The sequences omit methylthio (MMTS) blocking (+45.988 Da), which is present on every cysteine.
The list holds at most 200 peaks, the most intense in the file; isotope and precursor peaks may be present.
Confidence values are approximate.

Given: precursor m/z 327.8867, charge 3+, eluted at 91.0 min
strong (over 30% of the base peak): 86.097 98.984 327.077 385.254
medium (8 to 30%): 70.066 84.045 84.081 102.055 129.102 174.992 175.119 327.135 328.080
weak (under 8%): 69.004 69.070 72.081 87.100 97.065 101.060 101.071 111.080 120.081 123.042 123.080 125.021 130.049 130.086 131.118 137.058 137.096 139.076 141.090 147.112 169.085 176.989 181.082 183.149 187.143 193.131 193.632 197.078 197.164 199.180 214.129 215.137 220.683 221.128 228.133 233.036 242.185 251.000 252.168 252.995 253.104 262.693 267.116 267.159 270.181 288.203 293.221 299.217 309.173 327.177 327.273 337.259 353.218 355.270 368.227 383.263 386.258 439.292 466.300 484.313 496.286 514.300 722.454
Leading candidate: LKLIEPLR
Confidence: high
PTMs: none | Molecular formula: C46H84N12O11 | Calculated mass: 980.6383 Da | Error: +0.0 ppm | Share of listed intensity explained: 35% | Backbone bonds with an ion: 6 of 7 | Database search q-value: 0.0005 | Protein match: GMP synthase [glutamine-hydrolyzing] (GUA1, P38625) | Location: 370-377 | Precursor neutral mass: 980.638 Da
Marked peaks:
- imm(L/I), 86.10
- y3, 385.25
- y1, 175.12
- imm(K-NH3), 84.08
- imm(P), 70.07
- imm(E), 102.06
- imm(E-H2O), 84.05
- y3++, 193.13
- y2, 288.20
- y4-H2O, 496.29
- b2, 242.19
- b3, 355.27
- y3 isotope, 386.26
- internal KLIE, 484.31
- y3-NH3, 368.23
- y6-H2O, 722.45
- y4, 514.30
- b3-H2O, 337.26
- y3++ isotope, 193.63
- imm(L/I) isotope, 87.10

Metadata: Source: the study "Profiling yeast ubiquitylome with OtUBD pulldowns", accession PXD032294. Taxonomy: Saccharomyces cerevisiae. Sample conditions: material: whole cell lysate, affinity pulldown eluate; medium: YPD; time: mid-exponential phase. Peptides were produced with trypsin as the protease. The spectra were recorded on Q Exactive.